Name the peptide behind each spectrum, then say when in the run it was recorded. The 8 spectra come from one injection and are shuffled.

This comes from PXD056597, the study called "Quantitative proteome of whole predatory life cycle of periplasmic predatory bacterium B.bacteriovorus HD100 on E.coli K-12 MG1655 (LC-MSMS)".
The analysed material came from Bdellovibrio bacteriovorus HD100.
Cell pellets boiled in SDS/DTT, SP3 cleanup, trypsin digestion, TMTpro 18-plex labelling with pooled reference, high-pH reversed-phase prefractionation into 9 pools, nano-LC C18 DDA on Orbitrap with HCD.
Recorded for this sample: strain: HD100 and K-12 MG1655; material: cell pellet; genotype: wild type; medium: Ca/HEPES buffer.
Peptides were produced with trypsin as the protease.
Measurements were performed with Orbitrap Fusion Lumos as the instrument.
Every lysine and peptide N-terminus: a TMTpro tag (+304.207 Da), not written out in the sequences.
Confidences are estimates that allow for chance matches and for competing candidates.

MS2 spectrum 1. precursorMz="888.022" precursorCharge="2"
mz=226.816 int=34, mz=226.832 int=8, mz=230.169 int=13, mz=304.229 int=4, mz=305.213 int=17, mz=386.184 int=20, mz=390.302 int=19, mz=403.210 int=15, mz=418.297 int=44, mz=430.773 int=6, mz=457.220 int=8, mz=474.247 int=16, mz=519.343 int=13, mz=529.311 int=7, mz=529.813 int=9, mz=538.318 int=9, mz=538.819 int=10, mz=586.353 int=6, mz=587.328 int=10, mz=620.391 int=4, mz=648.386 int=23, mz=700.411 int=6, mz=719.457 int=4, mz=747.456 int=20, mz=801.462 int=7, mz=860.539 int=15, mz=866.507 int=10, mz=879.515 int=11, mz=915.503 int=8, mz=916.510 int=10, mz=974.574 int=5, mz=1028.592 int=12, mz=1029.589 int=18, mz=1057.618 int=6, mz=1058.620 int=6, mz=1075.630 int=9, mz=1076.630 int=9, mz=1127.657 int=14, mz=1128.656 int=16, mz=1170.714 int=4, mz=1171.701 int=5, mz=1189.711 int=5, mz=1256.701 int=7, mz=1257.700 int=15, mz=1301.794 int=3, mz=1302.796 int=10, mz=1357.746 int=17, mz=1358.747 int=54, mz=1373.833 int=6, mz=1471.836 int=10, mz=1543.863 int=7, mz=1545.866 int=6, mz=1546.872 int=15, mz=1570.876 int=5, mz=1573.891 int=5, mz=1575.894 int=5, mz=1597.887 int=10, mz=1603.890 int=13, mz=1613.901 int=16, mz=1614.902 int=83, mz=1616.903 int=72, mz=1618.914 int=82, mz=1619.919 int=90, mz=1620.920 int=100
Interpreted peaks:
- 403.210: y3
- 474.247: y4
- 587.328: y5
- 700.411: y6
- 801.462: y7
- 915.503: y8
- 1028.592: y9
- 1127.657: y10
- 1256.701: y11
- 1357.746: y12
- 418.297: b1
- 519.343: b2
- 648.386: b3
- 747.456: b4
- 860.539: b5
- 974.574: b6
- 1075.630: b7
- 1301.794: b9
- 386.184: y3-17
- 457.220: y4-17
- 1057.618: b7-18
- 390.302: a1
- 620.391: a3
- 719.457: a4
- 879.515: prec-17(2+)
- 305.213: tag ion
- 1058.620: b7-18 iso1
- 1076.630: b7 iso1
- 1128.656: y10 iso1
Proposed sequence: LTEVLNTIIAPMR
Conf.: near certain, 99%
Retention time: 93.2 min

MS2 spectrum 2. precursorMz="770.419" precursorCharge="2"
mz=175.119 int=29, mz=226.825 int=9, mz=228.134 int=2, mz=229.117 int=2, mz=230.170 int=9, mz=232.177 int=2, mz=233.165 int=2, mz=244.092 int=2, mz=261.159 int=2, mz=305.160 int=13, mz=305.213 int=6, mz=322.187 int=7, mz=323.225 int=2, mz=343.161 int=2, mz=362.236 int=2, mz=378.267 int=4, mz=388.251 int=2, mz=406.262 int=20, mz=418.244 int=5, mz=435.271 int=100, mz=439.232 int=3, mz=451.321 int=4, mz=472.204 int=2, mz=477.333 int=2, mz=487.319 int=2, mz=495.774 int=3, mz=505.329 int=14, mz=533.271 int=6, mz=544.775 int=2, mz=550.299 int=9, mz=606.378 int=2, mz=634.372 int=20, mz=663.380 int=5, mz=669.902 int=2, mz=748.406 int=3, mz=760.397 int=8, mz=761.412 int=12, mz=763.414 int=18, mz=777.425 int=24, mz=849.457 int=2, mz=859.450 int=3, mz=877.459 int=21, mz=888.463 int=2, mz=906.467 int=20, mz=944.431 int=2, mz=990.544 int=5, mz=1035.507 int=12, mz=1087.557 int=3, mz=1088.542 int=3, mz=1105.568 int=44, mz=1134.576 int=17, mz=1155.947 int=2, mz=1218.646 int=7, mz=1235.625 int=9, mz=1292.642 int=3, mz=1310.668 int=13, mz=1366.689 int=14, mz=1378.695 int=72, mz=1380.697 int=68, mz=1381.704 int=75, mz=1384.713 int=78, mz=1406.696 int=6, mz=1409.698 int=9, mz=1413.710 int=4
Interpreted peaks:
- 175.119: y1
- 322.187: y2
- 435.271: y3
- 550.299: y4
- 663.380: y5
- 777.425: y6
- 906.467: y7
- 1035.507: y8
- 1134.576: y9
- 406.262: b1
- 505.329: b2
- 634.372: b3
- 763.414: b4
- 877.459: b5
- 990.544: b6
- 1105.568: b7
- 1218.646: b8
- 305.160: y2-17
- 418.244: y3-17
- 533.271: y4-17
- 760.397: y6-17
- 888.463: y7-18
- 487.319: b2-18
- 859.450: b5-18
- 1087.557: b7-18
- 1088.542: b7-17
- 378.267: a1
- 477.333: a2
- 606.378: a3
- 849.457: a5
- 761.412: prec-18(2+)
- 228.134: internal NL
- 229.117: internal VE
- 233.165: internal LF-28
- 244.092: internal EN
- 261.159: internal LF
- 343.161: internal NLD
- 472.204: internal VEEN
- 305.213: tag ion
Proposed sequence: TVEENLDLFR
Conf.: near certain, 99%
Retention time: 74.8 min

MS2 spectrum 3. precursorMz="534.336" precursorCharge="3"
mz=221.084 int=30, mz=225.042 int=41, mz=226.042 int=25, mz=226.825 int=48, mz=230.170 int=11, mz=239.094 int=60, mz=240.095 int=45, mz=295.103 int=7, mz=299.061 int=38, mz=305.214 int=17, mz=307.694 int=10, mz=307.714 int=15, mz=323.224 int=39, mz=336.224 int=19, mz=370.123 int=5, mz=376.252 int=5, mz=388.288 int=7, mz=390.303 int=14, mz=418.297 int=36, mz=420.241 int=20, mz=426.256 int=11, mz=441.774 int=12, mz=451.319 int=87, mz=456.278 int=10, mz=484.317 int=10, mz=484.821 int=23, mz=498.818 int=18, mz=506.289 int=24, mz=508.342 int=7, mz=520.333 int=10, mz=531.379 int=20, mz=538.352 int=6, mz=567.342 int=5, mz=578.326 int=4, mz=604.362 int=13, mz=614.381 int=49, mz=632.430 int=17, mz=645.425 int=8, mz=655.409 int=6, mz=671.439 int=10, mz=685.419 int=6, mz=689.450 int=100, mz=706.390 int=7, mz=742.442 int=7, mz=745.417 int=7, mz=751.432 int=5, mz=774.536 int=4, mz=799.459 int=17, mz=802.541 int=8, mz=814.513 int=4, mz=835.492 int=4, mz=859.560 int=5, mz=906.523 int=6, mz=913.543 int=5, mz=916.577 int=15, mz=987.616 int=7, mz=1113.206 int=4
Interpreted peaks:
- 451.319: y1
- 614.381: y2
- 307.694: y2(2+)
- 685.419: y3
- 742.442: y4
- 799.459: y5
- 418.297: b1
- 531.379: b2
- 632.430: b3
- 689.450: b4
- 802.541: b5
- 859.560: b6
- 916.577: b7
- 987.616: b8
- 671.439: b4-18
- 390.303: a1
- 774.536: a5
- 305.214: tag ion
Proposed sequence: ILTGLGGAYK
Conf.: near certain, 99%
Retention time: 77.1 min

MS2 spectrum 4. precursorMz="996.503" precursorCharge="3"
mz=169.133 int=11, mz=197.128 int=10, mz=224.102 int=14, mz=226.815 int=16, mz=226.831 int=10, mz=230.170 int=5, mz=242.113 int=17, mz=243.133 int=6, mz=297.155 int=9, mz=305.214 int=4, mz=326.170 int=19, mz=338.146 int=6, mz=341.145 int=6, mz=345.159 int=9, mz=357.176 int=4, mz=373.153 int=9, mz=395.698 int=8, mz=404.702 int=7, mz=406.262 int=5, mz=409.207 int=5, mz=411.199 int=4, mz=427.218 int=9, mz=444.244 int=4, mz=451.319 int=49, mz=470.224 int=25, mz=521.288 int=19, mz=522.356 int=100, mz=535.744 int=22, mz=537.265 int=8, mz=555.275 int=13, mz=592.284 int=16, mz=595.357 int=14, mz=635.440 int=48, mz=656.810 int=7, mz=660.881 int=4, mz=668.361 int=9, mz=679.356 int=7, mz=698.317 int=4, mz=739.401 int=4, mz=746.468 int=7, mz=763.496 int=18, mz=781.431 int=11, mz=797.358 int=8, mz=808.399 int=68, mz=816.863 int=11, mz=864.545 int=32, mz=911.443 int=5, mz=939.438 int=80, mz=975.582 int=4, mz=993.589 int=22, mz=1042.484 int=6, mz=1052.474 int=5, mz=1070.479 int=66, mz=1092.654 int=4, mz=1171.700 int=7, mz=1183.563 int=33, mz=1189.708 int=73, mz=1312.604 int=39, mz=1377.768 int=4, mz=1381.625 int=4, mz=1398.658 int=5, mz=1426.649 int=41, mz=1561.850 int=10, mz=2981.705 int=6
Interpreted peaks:
- 451.319: y1
- 522.356: y2
- 635.440: y3
- 763.496: y4
- 864.545: y5
- 993.589: y6
- 1092.654: y7
- 1189.708: y8
- 595.357: y8(2+)
- 660.881: y9(2+)
- 1377.768: y10
- 1561.850: y12
- 781.431: y12(2+)
- 406.262: b1
- 521.288: b2
- 679.356: b4
- 808.399: b5
- 939.438: b6
- 1070.479: b7
- 1183.563: b8
- 1312.604: b9
- 1426.649: b10
- 746.468: y4-17
- 975.582: y6-18
- 1171.700: y8-18
- 1052.474: b7-18
- 911.443: a6
- 1042.484: a7
- 1398.658: a10
- 169.133: internal PV-28
- 197.128: internal PV
- 224.102: internal PSG-18
- 242.113: internal PSG
- 243.133: internal LE
- 326.170: internal PVE
- 341.145: internal ENP
- 357.176: internal LEN
- 373.153: internal PSGM
- 427.218: internal PVET
- 555.275: internal PVETQ
- 668.361: internal PVETQI
- 305.214: tag ion
Proposed sequence: TDGTEMMLENPSGMPVETQIAK
Conf.: near certain, 99%
Retention time: 76.8 min

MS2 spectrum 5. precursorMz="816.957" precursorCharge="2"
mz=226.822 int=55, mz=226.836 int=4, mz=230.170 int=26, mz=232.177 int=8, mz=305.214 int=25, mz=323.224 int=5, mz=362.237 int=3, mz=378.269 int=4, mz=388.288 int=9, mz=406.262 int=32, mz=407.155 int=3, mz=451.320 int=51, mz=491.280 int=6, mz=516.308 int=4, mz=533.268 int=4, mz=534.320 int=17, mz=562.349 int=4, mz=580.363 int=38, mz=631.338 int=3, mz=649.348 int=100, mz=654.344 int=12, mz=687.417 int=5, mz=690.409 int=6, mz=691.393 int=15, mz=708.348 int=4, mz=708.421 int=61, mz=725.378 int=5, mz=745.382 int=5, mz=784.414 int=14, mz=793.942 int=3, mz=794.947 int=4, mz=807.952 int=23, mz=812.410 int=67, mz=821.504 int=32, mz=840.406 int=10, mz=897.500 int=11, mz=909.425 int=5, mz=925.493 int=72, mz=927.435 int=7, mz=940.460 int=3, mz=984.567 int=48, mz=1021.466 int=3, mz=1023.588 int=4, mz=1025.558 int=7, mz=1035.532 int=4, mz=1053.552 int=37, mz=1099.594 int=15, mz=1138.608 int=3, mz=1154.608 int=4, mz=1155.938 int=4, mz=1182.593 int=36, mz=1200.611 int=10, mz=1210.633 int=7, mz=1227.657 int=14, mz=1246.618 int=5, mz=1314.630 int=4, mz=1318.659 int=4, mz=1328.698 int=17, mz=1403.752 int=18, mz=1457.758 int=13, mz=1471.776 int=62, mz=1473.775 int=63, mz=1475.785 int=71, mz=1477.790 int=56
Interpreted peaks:
- 451.320: y1
- 580.363: y2
- 708.421: y3
- 821.504: y4
- 984.567: y5
- 1099.594: y6
- 1227.657: y7
- 406.262: b1
- 534.320: b2
- 649.348: b3
- 812.410: b4
- 925.493: b5
- 1053.552: b6
- 1182.593: b7
- 562.349: y2-18
- 690.409: y3-18
- 691.393: y3-17
- 1210.633: y7-17
- 516.308: b2-18
- 631.338: b3-18
- 378.269: a1
- 784.414: a4
- 897.500: a5
- 1025.558: a6
- 807.952: prec-18(2+)
- 407.155: internal QDY
- 305.214: tag ion
Proposed sequence: TQDYIQEK
Conf.: near certain, 99%
Retention time: 50.1 min

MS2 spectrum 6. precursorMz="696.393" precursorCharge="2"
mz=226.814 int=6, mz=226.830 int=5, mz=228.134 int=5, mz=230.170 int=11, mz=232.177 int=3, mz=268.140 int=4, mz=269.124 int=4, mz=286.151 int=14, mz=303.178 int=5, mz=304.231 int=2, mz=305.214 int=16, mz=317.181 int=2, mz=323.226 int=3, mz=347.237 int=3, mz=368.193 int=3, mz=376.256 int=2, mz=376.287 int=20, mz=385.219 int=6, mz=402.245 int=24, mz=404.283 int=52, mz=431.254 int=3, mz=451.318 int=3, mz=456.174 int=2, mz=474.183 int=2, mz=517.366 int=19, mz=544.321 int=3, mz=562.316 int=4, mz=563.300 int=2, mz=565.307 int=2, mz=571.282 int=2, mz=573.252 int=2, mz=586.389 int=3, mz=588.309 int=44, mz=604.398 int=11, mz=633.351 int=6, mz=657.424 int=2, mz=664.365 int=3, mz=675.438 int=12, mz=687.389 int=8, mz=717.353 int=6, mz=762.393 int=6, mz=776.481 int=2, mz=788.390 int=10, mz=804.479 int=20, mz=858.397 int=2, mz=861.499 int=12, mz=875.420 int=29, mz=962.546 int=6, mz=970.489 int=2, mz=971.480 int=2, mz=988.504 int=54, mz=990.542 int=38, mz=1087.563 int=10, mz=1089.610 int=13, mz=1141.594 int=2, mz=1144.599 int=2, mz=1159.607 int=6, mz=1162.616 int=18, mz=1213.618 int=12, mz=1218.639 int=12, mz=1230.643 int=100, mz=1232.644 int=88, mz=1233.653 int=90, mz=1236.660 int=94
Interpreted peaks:
- 303.178: y2
- 402.245: y3
- 588.309: y5
- 717.353: y6
- 788.390: y7
- 875.420: y8
- 988.504: y9
- 404.283: b1
- 517.366: b2
- 604.398: b3
- 675.438: b4
- 804.479: b5
- 861.499: b6
- 990.542: b7
- 1089.610: b8
- 286.151: y2-17
- 385.219: y3-17
- 571.282: y5-17
- 858.397: y8-17
- 970.489: y9-18
- 971.480: y9-17
- 586.389: b3-18
- 657.424: b4-18
- 376.287: a1
- 776.481: a5
- 962.546: a7
- 687.389: prec-18(2+)
- 228.134: internal VQ
- 305.214: tag ion
Proposed sequence: VISAEGEVQR
Conf.: near certain, 99%
Retention time: 47.2 min

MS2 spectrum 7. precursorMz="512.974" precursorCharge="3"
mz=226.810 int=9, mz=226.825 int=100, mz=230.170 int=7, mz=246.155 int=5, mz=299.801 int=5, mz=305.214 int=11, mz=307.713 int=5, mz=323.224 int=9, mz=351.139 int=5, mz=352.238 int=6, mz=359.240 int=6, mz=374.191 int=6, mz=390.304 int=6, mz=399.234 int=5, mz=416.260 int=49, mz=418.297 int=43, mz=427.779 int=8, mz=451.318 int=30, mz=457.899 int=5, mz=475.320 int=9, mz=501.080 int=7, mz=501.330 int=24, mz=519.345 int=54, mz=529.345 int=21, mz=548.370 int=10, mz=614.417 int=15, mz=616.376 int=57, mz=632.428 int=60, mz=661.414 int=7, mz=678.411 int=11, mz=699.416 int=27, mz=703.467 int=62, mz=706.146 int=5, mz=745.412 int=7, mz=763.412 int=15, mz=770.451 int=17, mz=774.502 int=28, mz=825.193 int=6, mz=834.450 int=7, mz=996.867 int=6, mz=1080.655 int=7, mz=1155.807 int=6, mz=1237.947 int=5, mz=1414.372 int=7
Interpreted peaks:
- 246.155: y2
- 359.240: y3
- 416.260: y4
- 529.345: y5
- 616.376: y6
- 763.412: y7
- 834.450: y8
- 418.297: b1
- 519.345: b2
- 632.428: b3
- 703.467: b4
- 774.502: b5
- 399.234: y4-17
- 699.416: y7-64
- 770.451: y8-64
- 501.330: b2-18
- 614.417: b3-18
- 390.304: a1
- 305.214: tag ion
Proposed sequence: LTLAAM(ox)SLGIAR
Conf.: near certain, 99%
Retention time: 79.0 min

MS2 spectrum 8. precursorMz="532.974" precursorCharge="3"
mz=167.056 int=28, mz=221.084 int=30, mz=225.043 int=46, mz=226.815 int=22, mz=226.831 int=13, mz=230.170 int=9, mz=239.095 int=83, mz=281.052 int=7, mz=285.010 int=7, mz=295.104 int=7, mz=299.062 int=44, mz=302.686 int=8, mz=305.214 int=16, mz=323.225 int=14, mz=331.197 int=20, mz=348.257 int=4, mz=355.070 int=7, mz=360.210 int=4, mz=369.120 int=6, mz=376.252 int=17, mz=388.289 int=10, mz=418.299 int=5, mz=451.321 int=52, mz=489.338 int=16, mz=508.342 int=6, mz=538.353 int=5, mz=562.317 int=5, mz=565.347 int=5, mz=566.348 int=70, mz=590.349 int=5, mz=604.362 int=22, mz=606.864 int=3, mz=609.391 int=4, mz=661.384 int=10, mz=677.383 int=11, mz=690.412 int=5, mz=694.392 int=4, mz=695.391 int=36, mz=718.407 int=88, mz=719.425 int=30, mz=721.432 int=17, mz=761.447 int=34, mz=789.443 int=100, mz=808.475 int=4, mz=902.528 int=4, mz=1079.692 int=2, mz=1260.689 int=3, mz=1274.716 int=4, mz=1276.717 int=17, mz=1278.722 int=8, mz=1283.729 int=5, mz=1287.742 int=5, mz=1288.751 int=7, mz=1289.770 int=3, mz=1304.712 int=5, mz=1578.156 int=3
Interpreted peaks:
- 451.321: y1
- 566.348: y2
- 695.391: y3
- 808.475: y4
- 376.252: b1
- 489.338: b2
- 604.362: b3
- 661.384: b4
- 718.407: b5
- 789.443: b6
- 902.528: b7
- 677.383: y3-18
- 348.257: a1
- 690.412: a5
- 761.447: a6
- 305.214: tag ion
Proposed sequence: ALDGGALEDK
Conf.: near certain, 99%
Retention time: 58.5 min